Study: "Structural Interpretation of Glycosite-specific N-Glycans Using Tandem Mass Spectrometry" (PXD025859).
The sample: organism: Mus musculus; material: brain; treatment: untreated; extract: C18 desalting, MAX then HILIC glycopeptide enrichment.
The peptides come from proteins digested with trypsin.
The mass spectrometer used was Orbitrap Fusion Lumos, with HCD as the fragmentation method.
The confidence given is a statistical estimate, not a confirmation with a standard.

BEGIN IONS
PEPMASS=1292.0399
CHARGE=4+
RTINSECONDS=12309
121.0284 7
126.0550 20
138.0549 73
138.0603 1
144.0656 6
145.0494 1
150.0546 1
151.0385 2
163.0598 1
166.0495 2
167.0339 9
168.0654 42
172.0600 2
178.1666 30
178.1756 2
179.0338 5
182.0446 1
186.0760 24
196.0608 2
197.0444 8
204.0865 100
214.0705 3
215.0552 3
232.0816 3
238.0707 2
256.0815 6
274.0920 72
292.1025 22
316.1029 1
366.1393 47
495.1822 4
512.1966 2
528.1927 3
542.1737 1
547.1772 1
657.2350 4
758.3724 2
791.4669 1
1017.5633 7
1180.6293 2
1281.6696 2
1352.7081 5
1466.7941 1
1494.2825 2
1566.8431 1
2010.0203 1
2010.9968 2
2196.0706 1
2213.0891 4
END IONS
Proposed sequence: EENATIATYPEFGVLDLK, glycosylated (about 3155 Da of glycan, composition uncertain)
Est. probability: 90%
Observed mass: 5164.130 Da
Assigned peaks: {"791.4669": "y(7)", "1017.5633": "y(9)", "1180.6293": "y(10)", "1281.6696": "y(11)", "1352.7081": "y(12)", "1566.8431": "y(14)", "138.0549": "HexNAc fragment oxonium", "144.0656": "HexNAc fragment oxonium", "168.0654": "HexNAc-2H2O oxonium", "186.0760": "HexNAc-H2O oxonium", "204.0865": "HexNAc oxonium", "274.0920": "NeuAc-H2O oxonium", "292.1025": "NeuAc oxonium", "366.1393": "HexHexNAc oxonium", "512.1966": "HexHexNAcFuc oxonium", "528.1927": "Hex2HexNAc oxonium", "657.2350": "HexHexNAcNeuAc oxonium", "2010.0203": "Y0", "2213.0891": "Y1"}